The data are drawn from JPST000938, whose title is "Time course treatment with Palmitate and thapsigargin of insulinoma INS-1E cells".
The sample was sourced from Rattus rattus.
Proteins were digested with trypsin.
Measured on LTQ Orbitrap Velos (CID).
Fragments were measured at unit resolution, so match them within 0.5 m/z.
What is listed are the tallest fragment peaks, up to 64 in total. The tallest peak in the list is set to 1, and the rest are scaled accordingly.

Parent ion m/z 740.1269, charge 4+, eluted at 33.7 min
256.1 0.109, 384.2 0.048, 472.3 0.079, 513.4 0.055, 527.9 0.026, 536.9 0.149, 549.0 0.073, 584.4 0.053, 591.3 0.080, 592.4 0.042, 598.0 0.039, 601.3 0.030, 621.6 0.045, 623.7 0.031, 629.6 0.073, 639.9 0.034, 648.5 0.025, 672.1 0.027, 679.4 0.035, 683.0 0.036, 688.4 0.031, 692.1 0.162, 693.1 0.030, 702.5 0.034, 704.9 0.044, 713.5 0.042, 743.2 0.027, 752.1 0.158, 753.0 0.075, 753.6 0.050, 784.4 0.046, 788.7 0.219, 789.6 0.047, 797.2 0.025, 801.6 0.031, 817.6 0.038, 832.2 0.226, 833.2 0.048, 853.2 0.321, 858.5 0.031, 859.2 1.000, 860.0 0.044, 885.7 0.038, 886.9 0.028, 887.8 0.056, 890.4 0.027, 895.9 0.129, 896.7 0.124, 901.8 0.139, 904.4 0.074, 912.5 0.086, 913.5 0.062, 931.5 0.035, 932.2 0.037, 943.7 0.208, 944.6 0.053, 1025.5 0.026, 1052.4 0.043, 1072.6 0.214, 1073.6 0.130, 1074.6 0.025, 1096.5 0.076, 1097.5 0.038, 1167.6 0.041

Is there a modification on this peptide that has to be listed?
Yes, modified as follows: acetylation on the N-terminus and an iTRAQ 8-plex tag on K16.

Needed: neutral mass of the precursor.
Computed: 2956.478 Da. Method: (m/z − 1.00728) × 4.

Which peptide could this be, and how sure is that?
{"(+42.01)-AAAQPESRDGAAQSAK(+304.21)PASETDPLSR": 0.99}

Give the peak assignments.
b3: 256.1
b4: 384.2
y4: 472.3
y10(2+): 536.9
y6: 688.4
b14(2+): 692.1
y12(2+): 788.7
y13(2+): 832.2
y22(3+): 859.2
y14(2+): 895.9
y23(3+): 901.8
y8: 904.4
y15(2+): 931.5
b16(2+): 943.7
b10: 1025.5
y10: 1072.6
y10 M+1: 1073.6
b11: 1096.5
b11 M+1: 1097.5
b12: 1167.6

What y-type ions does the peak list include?
y4, y6, y8, y10, y12, y13, y14, y15, y22 and y23.

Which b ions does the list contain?
b3, b4, b10, b11, b12, b14 and b16.

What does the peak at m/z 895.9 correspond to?
The identity of the m/z 895.9 peak is y14(2+): the last 14 residues (QSAKPASETDPLSR), charge 2+.